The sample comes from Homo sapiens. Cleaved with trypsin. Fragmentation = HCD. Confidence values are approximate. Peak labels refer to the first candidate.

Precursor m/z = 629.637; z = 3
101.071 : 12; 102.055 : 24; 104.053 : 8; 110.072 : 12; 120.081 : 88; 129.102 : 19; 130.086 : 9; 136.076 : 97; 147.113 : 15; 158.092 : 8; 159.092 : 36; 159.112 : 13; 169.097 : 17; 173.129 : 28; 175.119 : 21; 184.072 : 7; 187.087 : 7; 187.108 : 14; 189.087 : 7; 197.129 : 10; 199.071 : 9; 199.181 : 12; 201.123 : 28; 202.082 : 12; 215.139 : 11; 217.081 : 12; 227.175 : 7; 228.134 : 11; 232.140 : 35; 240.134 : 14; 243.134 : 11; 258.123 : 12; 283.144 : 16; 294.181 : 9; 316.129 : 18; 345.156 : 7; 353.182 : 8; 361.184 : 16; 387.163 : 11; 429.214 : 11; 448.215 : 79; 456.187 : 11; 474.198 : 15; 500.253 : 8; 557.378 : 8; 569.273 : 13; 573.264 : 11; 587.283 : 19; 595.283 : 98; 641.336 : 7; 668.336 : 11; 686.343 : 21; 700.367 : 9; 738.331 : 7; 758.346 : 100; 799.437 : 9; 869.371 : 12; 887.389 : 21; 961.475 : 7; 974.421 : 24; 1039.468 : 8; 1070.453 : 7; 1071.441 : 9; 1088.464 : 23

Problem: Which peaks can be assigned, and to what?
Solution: 758.346: y(6) | 595.283: y(5) | 136.076: imm Y | 120.081: imm F | 448.215: y(4) | 159.092: imm W | 232.140: y(2) | 102.055: imm E | 974.421: y(8) | 1088.464: y(9) | 887.389: y(7) | 175.119: y(1) | 316.129: int(WE) | 169.097: b(2)-H2O | 361.184: y(3) | 474.198: int(SAWE) | 187.108: b(2) | 240.134: b(3)-H2O | 159.112: a(2) | 869.371: y(7)-H2O | 199.181: int(LI-CO) | 202.082: int(NS) | 258.123: int(AW) | 217.081: int(SE) | 228.134: int(IN) | 243.134: int(EL) | 387.163: int(AWE) | 429.214: int(WEL) | 573.264: b(5) | 668.336: b(6)-H2O | 215.139: int(EL-CO) | 199.071: int(SE-H2O) | 1071.441: y(9)-NH3 | 799.437: b(7) | 158.092: y(1)-NH3 | 500.253: int(AWEL) | 227.175: int(LI) | 184.072: int(NS-H2O) | 189.087: int(SE-CO) | 345.156: int(SAW) | 1070.453: y(9)-H2O

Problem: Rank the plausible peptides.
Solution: VSAWELINSEYFSEGR
Est. probability: 99%

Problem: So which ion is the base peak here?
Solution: Ion y(6) is the peak at m/z 758.346: the last 6 residues (YFSEGR), charge 1+.

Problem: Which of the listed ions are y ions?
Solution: y1, y2, y3, y4, y5, y6, y7, y8 and y9.